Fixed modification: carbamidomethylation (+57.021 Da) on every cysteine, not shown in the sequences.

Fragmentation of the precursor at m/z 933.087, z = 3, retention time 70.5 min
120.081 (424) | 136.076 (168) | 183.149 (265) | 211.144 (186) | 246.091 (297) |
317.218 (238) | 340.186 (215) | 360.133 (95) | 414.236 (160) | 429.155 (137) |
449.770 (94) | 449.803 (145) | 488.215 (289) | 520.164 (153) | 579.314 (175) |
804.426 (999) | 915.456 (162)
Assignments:
- 317.218: y3 +GLK
- 579.314: y5 +FD
- 804.426: y8 +PGA
- 246.091: b2 +NM
- 360.133: b3 +N
- 520.164: b4 +C
- 414.236: y4-H2O
- 915.456: y9-NH3
- 183.149: int(PL-CO)
- 211.144: int(PL)
- 340.186: int(PLE)
- 488.215: int(PGAFD)
- 120.081: immonium F
Likeliest peptide: NMNCIEMGGNPLENSGFQPGAFDGLK - 60%
Neutral mass: 2796.239 Da

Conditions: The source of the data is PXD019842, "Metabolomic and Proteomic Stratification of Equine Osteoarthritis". The sample under study is from Equus caballus. Sample conditions: material: synovial fluid; extract: ProteoMiner depleted. Protein cleavage by trypsin. Note that the instrument was Q Exactive.